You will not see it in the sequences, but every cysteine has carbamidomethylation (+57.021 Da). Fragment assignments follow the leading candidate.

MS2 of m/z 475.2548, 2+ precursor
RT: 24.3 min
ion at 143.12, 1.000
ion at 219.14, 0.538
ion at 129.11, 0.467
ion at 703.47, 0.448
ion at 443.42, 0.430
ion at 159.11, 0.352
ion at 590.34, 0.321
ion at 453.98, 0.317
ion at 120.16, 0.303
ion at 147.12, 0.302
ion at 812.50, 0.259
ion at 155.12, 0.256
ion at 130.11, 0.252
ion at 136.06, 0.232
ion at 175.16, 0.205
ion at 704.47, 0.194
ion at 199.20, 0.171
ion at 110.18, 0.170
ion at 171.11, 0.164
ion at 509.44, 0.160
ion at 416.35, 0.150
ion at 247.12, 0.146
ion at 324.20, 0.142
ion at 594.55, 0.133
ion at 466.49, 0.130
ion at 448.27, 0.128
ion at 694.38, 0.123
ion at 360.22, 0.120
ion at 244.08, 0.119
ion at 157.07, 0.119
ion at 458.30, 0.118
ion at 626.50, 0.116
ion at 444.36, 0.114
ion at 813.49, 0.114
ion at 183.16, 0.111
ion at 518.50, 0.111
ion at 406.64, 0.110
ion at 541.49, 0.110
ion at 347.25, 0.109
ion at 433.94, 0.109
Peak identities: y1 at 147.12, y3 at 347.25, y5 at 590.34, y6 at 703.47, b2 at 247.12, b3 at 360.22, y1-H2O at 129.11, y4-H2O at 458.30, a1 at 120.16, a2 at 219.14, p-H2O^2+ at 466.49, y6 isotope at 704.47
Best candidate: M(+15.99)VLNESLK
Reliability: 99%
Mods: oxidation on M1; Elemental formula: C40H72N10O14S; Calculated monoisotopic mass: 948.4950 Da; Bonds covered: 4 of 7; Source protein: Ribosomal RNA processing protein 1 homolog A (RRP1, P56182); Location: 124-131; Taxon: Homo sapiens; Precursor neutral mass: 948.495 Da

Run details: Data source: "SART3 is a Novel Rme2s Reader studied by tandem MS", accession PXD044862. Species sampled: Homo sapiens. Enzyme: trypsin. Fragmentation by HCD; spectra measured on Orbitrap Fusion. MS2 resolution: low (0.5 m/z tolerance).